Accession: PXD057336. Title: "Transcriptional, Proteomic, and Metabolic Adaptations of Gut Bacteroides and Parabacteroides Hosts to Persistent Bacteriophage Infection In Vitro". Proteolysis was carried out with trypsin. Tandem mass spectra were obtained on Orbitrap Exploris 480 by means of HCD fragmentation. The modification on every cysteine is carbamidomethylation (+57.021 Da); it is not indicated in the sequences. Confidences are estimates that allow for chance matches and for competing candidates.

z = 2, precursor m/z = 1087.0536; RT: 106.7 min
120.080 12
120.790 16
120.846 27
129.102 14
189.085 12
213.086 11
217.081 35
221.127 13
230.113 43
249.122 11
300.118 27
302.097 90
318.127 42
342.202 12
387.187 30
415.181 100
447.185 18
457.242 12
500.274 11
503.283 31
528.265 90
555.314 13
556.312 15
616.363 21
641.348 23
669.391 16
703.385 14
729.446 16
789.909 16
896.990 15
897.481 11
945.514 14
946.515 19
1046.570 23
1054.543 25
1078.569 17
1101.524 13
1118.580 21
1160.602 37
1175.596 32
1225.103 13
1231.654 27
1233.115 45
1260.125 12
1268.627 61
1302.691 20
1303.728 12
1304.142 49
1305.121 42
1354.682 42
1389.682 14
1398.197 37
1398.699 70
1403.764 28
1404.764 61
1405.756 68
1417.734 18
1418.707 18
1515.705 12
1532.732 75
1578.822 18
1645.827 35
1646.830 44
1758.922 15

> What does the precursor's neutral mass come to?
M = (m/z − 1.00728) × 2 = 2172.093 Da.

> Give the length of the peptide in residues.
Number of residues: 20.

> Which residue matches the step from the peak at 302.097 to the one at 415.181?
The residue matching the gap of 113.084 is leucine or isoleucine (L/I), residue mass 113.084.

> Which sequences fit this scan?
#1 DADILIDDAANTSEIIEQVK: probable

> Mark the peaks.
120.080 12 none
120.790 16 none
120.846 27 none
129.102 14 y1-H2O+
189.085 12 none
213.086 11 none
217.081 35 none
221.127 13 none
230.113 43 none
249.122 11 none
300.118 27 int TSE-H2O
302.097 90 b3+
318.127 42 int TSE
342.202 12 int DIL
387.187 30 a4+
415.181 100 b4+
447.185 18 none
457.242 12 none
500.274 11 a5+
503.283 31 y4+
528.265 90 b5+
555.314 13 none
556.312 15 none
616.363 21 y5+
641.348 23 b6+
669.391 16 none
703.385 14 none
729.446 16 y6+
789.909 16 none
896.990 15 none
897.481 11 none
945.514 14 y8+
946.515 19 none
1046.570 23 y9+
1054.543 25 none
1078.569 17 none
1101.524 13 none
1118.580 21 none
1160.602 37 y10+
1175.596 32 none
1225.103 13 none
1231.654 27 y11+
1233.115 45 none
1260.125 12 none
1268.627 61 none
1302.691 20 y12+
1303.728 12 none
1304.142 49 none
1305.121 42 none
1354.682 42 none
1389.682 14 none
1398.197 37 none
1398.699 70 none
1403.764 28 none
1404.764 61 none
1405.756 68 none
1417.734 18 y13+
1418.707 18 none
1515.705 12 y14-NH3+
1532.732 75 y14+
1578.822 18 none
1645.827 35 y15+
1646.830 44 y15+ 13C
1758.922 15 y16+